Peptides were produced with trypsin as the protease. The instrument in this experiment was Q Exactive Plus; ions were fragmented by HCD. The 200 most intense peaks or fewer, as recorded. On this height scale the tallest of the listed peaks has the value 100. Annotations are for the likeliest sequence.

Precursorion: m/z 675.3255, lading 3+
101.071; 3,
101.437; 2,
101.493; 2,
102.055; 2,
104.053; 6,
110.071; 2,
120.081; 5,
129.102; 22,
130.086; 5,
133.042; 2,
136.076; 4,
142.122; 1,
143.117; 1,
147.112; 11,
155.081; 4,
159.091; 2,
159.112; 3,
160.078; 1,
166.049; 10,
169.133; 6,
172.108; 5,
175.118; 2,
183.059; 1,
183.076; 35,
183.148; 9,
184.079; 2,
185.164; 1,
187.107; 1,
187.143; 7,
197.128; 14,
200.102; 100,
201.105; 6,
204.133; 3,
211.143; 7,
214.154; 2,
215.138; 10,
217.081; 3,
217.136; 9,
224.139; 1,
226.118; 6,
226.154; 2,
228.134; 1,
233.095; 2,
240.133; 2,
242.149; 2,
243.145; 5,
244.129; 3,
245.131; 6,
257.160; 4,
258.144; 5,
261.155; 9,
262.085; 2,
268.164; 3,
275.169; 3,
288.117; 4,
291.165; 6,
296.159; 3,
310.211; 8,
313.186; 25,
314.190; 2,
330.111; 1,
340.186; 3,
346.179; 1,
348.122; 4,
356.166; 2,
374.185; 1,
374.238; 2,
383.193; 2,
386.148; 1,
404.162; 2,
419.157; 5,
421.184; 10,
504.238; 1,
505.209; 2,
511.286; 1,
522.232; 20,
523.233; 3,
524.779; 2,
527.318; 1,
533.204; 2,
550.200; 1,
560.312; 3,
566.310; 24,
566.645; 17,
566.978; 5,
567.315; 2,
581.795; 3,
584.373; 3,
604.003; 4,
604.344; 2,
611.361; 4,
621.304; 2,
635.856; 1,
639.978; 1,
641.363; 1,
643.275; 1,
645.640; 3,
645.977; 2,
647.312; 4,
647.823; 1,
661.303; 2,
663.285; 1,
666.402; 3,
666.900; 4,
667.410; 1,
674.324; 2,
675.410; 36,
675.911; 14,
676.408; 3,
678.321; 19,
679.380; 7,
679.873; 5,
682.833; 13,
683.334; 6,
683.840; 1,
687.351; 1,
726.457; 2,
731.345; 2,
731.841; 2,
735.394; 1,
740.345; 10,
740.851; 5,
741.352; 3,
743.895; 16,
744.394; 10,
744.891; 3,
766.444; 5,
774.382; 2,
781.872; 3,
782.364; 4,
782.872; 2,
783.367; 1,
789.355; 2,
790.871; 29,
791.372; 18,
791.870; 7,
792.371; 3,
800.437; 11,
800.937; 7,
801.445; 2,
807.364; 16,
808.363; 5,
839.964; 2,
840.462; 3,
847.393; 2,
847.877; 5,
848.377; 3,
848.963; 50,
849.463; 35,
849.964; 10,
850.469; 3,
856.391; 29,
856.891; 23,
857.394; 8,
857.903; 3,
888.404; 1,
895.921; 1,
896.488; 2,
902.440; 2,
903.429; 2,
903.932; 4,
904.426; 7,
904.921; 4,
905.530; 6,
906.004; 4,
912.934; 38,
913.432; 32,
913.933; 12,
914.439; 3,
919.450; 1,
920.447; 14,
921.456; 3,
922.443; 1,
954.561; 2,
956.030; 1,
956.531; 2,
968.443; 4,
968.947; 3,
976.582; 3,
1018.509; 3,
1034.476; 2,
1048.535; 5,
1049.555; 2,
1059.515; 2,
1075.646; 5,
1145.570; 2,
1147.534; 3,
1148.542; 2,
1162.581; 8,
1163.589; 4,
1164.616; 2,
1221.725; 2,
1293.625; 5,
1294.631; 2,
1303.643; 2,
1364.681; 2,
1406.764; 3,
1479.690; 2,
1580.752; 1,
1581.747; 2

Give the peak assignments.
- 101.071: imm. Q
- 102.055: imm. E
- 104.053: imm. M
- 129.102: y1-H2O
- 130.086: y1-NH3
- 133.042: imm. C(cam)
- 147.112: y1
- 172.108: a2
- 183.076: b2-NH3
- 184.079: b2-NH3 isotope
- 200.102: b2
- 201.105: b2 isotope
- 214.154: int(QL-CO)
- 217.081: int(TD)
- 217.136: int(LM-CO)
- 233.095: int(MT)
- 240.133: int(GVT-H2O)
- 242.149: int(QL)
- 243.145: y2-H2O
- 244.129: y2-NH3
- 245.131: int(LM)
- 258.144: int(GVT)
- 261.155: y2
- 262.085: int(TC(cam))
- 288.117: int(TDA)
- 296.159: b3-NH3
- 313.186: b3
- 314.190: b3 isotope
- 330.111: int(MTD-H2O)
- 346.179: int(LMT)
- 348.122: int(MTD)
- 374.185: int(MNK)
- 404.162: y3-NH3
- 419.157: int(MTDA)
- 421.184: y3
- 505.209: y4-NH3
- 522.232: y4
- 523.233: y4 isotope
- 524.779: y9++
- 581.795: y10++
- 621.304: y5
- 643.275: b6-NH3
- 647.312: y11++
- 678.321: y6
- 682.833: y12++
- 683.334: y12++ isotope
- 683.840: y12++ 2nd isotope
- 740.345: y13++
- 740.851: y13++ isotope
- 741.352: y13++ 2nd isotope
- 781.872: y14-H2O++
- 782.364: y14-NH3++
- 782.872: y14-NH3++ isotope
- 783.367: y14-NH3++ 2nd isotope
- 789.355: y7-H2O
- 790.871: y14++
- 791.372: y14++ isotope
- 791.870: y14++ 2nd isotope
- 792.371: y14++ 3rd isotope
- 807.364: y7
- 808.363: y7 isotope
- 847.393: y15-H2O++
- 847.877: y15-NH3++
- 848.377: y15-NH3++ isotope
- 856.391: y15++
- 856.891: y15++ isotope
- 857.394: y15++ 2nd isotope
- 857.903: y15++ 3rd isotope
- 902.440: y8-H2O
- 903.932: y16-H2O++
- 904.426: y16-NH3++
- 904.921: y16-NH3++ isotope
- 912.934: y16++
- 913.432: y16++ isotope
- 913.933: y16++ 2nd isotope
- 914.439: y16++ 3rd isotope
- 920.447: y8
- 921.456: y8 isotope
- 968.443: y17-NH3++
- 968.947: y17-NH3++ isotope
- 1048.535: y9
- 1162.581: y10
- 1163.589: y10 isotope
- 1293.625: y11
- 1294.631: y11 isotope
- 1479.690: y13

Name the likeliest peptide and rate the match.
AQLMTDAMNKLEGVTC(cam)NK, probability 99%

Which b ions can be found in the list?
b2 and b3.

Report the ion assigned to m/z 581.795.
The ion at m/z 581.795 is y10++, corresponding to the last 10 residues (NKLEGVTCNK), charge 2+.

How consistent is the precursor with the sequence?
Against the calculated m/z of 675.3252, the error is +0.5 ppm.

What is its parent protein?
alanine transaminase (AXG93_4620s2190, A0A176VX62), residues 424 to 441.